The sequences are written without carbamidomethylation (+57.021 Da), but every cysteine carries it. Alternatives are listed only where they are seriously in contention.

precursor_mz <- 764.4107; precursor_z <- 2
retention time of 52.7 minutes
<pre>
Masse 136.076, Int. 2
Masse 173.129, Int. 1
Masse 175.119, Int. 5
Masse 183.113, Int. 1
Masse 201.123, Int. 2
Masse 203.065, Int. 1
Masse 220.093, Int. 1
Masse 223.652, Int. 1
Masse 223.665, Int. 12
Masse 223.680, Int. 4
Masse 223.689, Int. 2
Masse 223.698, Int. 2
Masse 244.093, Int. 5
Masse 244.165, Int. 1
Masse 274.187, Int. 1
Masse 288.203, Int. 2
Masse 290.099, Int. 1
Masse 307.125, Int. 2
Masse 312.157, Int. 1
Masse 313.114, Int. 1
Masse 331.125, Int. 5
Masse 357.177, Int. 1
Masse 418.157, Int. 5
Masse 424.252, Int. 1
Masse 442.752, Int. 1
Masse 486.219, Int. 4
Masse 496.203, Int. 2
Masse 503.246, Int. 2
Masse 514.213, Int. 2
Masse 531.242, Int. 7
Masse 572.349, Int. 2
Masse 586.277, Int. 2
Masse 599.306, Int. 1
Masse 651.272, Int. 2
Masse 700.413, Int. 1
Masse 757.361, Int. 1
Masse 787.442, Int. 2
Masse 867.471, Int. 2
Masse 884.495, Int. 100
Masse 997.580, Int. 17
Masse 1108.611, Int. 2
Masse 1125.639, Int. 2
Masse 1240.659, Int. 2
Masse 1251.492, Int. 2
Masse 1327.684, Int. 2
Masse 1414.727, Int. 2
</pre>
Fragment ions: 884.495 [y8], 997.580 [y9], 531.242 [b5], 418.157 [int(SSDQ)], 175.119 [y1], 331.125 [int(SDQ)], 244.093 [int(DQ)], 787.442 [y7], 572.349 [y5], 201.123 [b2], 867.471 [y8-NH3], 1125.639 [y10], 514.213 [b5-NH3], 503.246 [a5], 1108.611 [y10-NH3], 1240.659 [y11], 1414.727 [y13], 357.177 [int(DQL)], 183.113 [b2-H2O], 700.413 [y6], 173.129 [a2], 274.187 [y2], 290.099 [int(SSD)], 313.114 [int(SDQ-H2O)], 442.752 [y8^2], 203.065 [int(SD)]
Sequences that fit:
1. ISSDQLPSQQGIVR (very strong)
PTMs: none
Share of listed intensity explained: 79%
Bonds covered: 11 of 13
From protein: Transcription elongation factor spt6 (KK1_018700, A0A151TAP5)
Organism: Cajanus cajan
Neutral mass: 1526.807 Da
Order not fixed by the main ion series: Q10-I12

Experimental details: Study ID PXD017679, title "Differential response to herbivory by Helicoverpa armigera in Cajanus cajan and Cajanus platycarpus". Biological source: Cajanus cajan. Conditions of this sample: material: leaf. Digest: trypsin. The mass spectrometer used for acquisition was Q Exactive HF.